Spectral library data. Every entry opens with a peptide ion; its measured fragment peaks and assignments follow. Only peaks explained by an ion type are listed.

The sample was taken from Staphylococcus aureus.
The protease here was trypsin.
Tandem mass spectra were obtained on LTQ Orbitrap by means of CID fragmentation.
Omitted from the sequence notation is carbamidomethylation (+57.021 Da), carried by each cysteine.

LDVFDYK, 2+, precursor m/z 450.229
147.113 ... 5 = y1
201.123 ... 22 = a2
229.118 ... 42 = b2
310.176 ... 49 = y2
328.187 ... 11 = b3
425.202 ... 6 = y3
441.225 ... 18 = p-H2O++
572.272 ... 46 = y4
590.282 ... 35 = b5
671.341 ... 100 = y5
786.367 ... 17 = y6
Posterior probability: 99%